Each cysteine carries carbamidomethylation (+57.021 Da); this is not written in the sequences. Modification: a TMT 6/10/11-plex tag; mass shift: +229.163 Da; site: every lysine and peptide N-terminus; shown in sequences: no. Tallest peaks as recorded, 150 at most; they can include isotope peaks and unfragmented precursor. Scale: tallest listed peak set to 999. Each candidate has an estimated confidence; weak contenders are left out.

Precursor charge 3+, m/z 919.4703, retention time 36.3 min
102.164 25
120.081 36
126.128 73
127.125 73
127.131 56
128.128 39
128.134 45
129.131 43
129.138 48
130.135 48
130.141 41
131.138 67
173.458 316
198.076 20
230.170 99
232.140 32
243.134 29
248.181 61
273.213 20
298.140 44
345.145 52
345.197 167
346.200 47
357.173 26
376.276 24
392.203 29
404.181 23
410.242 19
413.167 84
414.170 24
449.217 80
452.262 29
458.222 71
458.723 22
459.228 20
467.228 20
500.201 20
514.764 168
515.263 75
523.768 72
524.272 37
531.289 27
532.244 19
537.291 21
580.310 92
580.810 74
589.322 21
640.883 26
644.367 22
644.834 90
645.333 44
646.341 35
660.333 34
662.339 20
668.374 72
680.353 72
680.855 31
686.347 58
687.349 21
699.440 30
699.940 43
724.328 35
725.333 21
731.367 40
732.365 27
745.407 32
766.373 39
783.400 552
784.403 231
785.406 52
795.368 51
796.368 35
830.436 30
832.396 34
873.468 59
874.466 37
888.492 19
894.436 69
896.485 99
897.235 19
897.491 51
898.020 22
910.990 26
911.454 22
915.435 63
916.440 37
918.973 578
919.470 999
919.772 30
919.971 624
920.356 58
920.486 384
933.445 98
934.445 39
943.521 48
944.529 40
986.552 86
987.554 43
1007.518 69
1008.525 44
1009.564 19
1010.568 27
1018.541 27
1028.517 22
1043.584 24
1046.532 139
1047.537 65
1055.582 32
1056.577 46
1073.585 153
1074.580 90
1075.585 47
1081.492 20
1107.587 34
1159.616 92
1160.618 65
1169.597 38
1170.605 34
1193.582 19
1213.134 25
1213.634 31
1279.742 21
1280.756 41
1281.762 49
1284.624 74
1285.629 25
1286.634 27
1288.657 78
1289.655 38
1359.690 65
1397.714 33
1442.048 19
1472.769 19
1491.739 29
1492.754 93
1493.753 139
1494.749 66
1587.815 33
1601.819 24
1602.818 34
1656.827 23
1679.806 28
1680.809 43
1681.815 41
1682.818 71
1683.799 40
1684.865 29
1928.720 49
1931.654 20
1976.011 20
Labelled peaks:
126.128,reporter
127.125,reporter
127.131,reporter
128.128,reporter
128.134,reporter
129.131,reporter
129.138,reporter
130.135,reporter
130.141,reporter
131.138,reporter
230.170,intact tag
345.197,b1
346.200,b1 isotope
392.203,y7++
452.262,int. PPTR
686.347,y6
687.349,y6 isotope
766.373,y7-NH3
783.400,y7
784.403,y7 isotope
785.406,y7 2nd isotope
832.396,b7
896.485,y8
897.491,y8 isotope
915.435,b8-H2O
916.440,b8-H2O isotope
919.470,prec+++
933.445,b8
934.445,b8 isotope
1009.564,y9
1018.541,a9
1028.517,b9-H2O
1046.532,b9
1047.537,b9 isotope
1159.616,b10
1160.618,b10 isotope
1169.597,y10
1170.605,y10 isotope
1213.134,b21++
1213.634,b21++ isotope
1284.624,y11
1285.629,y11 isotope
1286.634,y11 2nd isotope
1288.657,b11
1289.655,b11 isotope
1359.690,b12
1397.714,y12
1472.769,b13
1587.815,b14
Ranking:
- DGNASGTTLLEALDCILPPTRPTD [high]
Molecular formula: C114[13C]4H195N30[15N]O42S; Calculated mass: 2755.3901 Da; Precursor error: -0.4 ppm; Bond coverage: 14 of 23

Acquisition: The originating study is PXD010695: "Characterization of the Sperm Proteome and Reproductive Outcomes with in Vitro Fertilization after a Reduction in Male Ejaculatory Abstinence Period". The biological material was derived from Homo sapiens. Sample conditions: material: sperm from semen; clinical group: normal. Proteolysis was carried out with trypsin. Fragmentation: HCD; instrument: Orbitrap Fusion.